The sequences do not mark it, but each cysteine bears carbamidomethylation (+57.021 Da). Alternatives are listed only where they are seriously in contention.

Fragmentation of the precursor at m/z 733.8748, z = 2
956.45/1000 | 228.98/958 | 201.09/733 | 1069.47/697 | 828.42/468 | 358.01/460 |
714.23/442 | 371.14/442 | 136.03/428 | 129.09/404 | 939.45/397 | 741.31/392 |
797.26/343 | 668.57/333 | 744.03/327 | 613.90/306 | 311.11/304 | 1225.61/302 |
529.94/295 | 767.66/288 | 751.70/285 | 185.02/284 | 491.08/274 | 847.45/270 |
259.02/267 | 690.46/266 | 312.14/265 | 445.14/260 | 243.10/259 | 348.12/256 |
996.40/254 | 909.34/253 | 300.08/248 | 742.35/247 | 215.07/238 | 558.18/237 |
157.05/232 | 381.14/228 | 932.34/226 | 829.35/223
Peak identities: 381.14: y3; 909.34: y8; 996.40: y9; 228.98: b2; 358.01: b3; 558.18: b5; 129.09: y1-H2O; 491.08: y4-H2O; 714.23: b7-H2O; 201.09: a2
Ranked matches:
1. VEELSSSLLQM[Oxidation]SK: 0.90
Mods: oxidation on M11 | Elemental formula: C61H107N15O24S | Theoretical neutral mass: 1465.7334 Da | Precursor error: +1.1 ppm | Bond coverage: 5 of 12 | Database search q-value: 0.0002 | From protein: Peptidase M61 (Tery_1038, Q117B4) | Species: Trichodesmium erythraeum | Order not fixed by the main ion series: V1-E2, S6-Q10, M11-K13

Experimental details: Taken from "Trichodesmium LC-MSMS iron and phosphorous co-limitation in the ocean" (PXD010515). The sample material stems from Trichodesmium erythraeum IMS101. Sample details: strain: IMS101. Proteins were subjected to digestion with trypsin. Spectra were acquired on Orbitrap Fusion. Low-resolution MS/MS; allow 0.5 m/z on fragment masses.